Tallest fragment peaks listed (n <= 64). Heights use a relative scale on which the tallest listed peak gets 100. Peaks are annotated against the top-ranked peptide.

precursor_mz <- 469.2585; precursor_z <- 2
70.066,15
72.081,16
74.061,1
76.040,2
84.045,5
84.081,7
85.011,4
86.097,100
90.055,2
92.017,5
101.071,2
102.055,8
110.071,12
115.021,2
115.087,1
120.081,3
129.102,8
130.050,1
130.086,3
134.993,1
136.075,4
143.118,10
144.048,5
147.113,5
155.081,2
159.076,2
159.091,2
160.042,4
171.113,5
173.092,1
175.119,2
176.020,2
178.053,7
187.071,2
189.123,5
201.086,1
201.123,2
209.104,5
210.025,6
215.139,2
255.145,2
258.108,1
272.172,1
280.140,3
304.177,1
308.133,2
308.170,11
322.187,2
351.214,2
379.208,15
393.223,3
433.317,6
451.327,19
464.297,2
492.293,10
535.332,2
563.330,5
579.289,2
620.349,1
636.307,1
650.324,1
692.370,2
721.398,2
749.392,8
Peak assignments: y1 +G at 76.040, y2 +L at 189.123, b2 +VA at 171.113, b3 +H at 308.170, b4 +A at 379.208, b5 +L at 492.293, b6 +A at 563.330, b7 +E at 692.370, b8 +G at 749.392, a2 at 143.118, a4 at 351.214, a5 at 464.297, a6 at 535.332, a8 at 721.398, int EG-CO at 159.076, int AE-CO at 173.092, int EG at 187.071, int AE at 201.086, int AH at 209.104, int AEG at 258.108, int AHA at 280.140, int HAL at 322.187, int AHAL at 393.223, immonium V at 72.081, immonium E-H2O at 84.045, immonium L/I at 86.097, immonium E at 102.055, immonium H at 110.071
Call: VAHALAEGLG
Conf.: very strong
Chemical formula: C41H68N12O13; Calculated monoisotopic mass: 936.5029 Da; Share of listed intensity explained: 64%; Cleavages seen: 8 of 9; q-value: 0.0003; Protein's organism: Homo sapiens; Termini: one end was not made by the enzyme; Stretches of unproven order: V1-A2

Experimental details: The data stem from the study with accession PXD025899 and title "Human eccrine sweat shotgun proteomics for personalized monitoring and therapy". Source species: Homo sapiens. The proteins underwent trypsin digestion. Data were collected on Q Exactive Plus. Peaks come from MaxQuant's processed lists, in which most multiply charged fragments are given as 1+.